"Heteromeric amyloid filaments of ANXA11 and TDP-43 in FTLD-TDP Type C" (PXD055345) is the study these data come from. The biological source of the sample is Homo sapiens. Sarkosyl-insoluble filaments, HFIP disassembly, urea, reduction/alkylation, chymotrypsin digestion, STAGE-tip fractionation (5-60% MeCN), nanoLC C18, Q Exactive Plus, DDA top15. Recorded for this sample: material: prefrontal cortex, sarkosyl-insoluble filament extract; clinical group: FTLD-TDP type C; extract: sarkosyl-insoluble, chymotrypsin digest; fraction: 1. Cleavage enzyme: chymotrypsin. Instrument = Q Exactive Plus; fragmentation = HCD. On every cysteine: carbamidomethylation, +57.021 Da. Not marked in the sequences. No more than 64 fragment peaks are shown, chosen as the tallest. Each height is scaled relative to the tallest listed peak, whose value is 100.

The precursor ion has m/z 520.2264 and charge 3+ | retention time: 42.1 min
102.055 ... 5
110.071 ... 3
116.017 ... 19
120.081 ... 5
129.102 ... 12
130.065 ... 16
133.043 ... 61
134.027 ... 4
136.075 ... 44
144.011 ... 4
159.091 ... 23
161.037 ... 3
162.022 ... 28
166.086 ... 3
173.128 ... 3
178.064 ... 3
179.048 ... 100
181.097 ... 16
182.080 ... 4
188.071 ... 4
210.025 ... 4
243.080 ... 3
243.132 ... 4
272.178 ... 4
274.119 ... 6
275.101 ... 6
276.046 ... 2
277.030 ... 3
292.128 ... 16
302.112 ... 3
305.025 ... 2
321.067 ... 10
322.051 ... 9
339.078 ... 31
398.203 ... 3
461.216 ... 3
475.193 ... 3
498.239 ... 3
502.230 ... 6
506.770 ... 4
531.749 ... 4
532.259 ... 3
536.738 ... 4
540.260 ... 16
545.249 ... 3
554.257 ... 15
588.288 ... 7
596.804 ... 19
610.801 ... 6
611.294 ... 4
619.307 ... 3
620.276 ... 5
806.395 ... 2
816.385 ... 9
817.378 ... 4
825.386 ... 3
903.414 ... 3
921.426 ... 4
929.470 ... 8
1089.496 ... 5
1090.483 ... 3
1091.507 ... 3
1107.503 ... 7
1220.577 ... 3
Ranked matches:
#1 YQKKEEDWICC (confidence 0.99)
Modified residues: only the fixed ones
Calculated mass: 1557.6592 Da
Mass error: -1.2 ppm
Explained intensity: 58%
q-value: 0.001
Taxon: Homo sapiens
Observed mass: 1557.657 Da
Fragment ions: 179.048 [y1]; 133.043 [imm C(cam)]; 136.075 [imm Y]; 339.078 [y2]; 159.091 [imm W]; 292.128 [b2]; 554.257 [b8²⁺]; 321.067 [y2-H2O]; 1107.503 [b8]; 274.119 [b2-H2O]; 610.801 [b9²⁺]; 275.101 [b2-NH3]; 102.055 [imm E]; 1089.496 [b8-H2O]; 921.426 [b7]; 545.249 [b8-H2O²⁺]; 461.216 [b7²⁺]; 302.112 [int(DW)]; 1220.577 [b9]; 903.414 [b7-H2O]; 161.037 [y1-H2O]; 1090.483 [b8-NH3]; 806.395 [b6]